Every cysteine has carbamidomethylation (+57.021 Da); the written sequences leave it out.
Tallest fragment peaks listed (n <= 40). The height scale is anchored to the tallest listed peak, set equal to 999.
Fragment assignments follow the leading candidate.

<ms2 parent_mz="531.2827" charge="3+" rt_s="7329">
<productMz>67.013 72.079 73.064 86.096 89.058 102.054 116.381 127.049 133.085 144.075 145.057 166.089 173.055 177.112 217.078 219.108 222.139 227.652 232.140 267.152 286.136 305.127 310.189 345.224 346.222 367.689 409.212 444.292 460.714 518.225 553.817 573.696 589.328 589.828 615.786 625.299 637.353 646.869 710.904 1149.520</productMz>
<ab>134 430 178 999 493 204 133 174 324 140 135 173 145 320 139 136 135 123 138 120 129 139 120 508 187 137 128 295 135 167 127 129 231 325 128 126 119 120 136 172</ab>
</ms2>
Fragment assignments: y2 +GR 232.14, y3 +I 345.22, y4 +V 444.29, y10^2 553.82, y11^2 +A 589.33, b2 +GD 173.06, y12-NH3^2 637.35, imm. V 72.08, imm. L/I 86.10, imm. E 102.05, y11^2 M+1 589.83
ID: GDELAELLGDLVIGR with a sodium ion in place of a proton (+21.982 Da); the site is not settled - 40%

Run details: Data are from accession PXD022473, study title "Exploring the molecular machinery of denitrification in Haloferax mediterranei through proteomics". In terms of species, the sample is from Haloferax mediterranei ATCC 33500. Recorded for this sample: strain: R-4 (ATCC 33500); material: membrane fraction (detergent micelles); genotype: wild type; treatment: anaerobic with 50 mM nitrate (denitrifying); time: 6 days anaerobic incubation; medium: 20% salt water with 0.5% yeast extract; extract: Triton X-100 solubilised membrane proteins; method: reversed-phase peptide LC, positive ESI QTOF, Auto MS/MS. Protein digestion was performed with trypsin. Fragmentation was done with CID.